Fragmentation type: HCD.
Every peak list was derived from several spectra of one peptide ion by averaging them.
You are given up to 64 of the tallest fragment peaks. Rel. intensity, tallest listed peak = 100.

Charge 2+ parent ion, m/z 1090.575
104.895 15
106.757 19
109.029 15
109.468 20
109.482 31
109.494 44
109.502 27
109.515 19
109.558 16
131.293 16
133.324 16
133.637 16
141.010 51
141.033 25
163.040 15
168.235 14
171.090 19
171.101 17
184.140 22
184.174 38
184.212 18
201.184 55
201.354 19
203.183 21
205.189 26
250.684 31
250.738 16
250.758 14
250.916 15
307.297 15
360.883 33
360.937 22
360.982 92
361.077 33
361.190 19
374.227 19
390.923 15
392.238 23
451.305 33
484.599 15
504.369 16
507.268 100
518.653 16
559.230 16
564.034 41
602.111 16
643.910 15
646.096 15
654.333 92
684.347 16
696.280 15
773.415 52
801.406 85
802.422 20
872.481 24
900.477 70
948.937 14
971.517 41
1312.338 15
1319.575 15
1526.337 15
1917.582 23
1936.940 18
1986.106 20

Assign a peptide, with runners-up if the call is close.
(itraq8)-SDFFVAAQNC(cam)WVK(itraq8)
Confidence: 99%
Next best: nothing close

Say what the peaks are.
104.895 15 ?
106.757 19 ?
109.029 15 ?
109.468 20 ?
109.482 31 ?
109.494 44 ?
109.502 27 ?
109.515 19 ?
109.558 16 ?
131.293 16 ?
133.324 16 ?
133.637 16 ?
141.010 51 ?
141.033 25 ?
163.040 15 ?
168.235 14 ?
171.090 19 ?
171.101 17 ?
184.140 22 ?
184.174 38 ?
184.212 18 ?
201.184 55 ?
201.354 19 ?
203.183 21 ?
205.189 26 ?
250.684 31 ?
250.738 16 ?
250.758 14 ?
250.916 15 ?
307.297 15 ?
360.883 33 ?
360.937 22 ?
360.982 92 ?
361.077 33 ?
361.190 19 ?
374.227 19 ?
390.923 15 ?
392.238 23 b_1
451.305 33 y_1
484.599 15 ?
504.369 16 ?
507.268 100 b_2
518.653 16 ?
559.230 16 ?
564.034 41 ?
602.111 16 ?
643.910 15 ?
646.096 15 ?
654.333 92 b_3
684.347 16 ?
696.280 15 ?
773.415 52 a_4
801.406 85 b_4
802.422 20 b_4 iso1
872.481 24 a_5
900.477 70 b_5
948.937 14 ?
971.517 41 b_6
1312.338 15 ?
1319.575 15 ?
1526.337 15 ?
1917.582 23 ?
1936.940 18 ?
1986.106 20 ?

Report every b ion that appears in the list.
b1, b2, b3, b4, b5 and b6.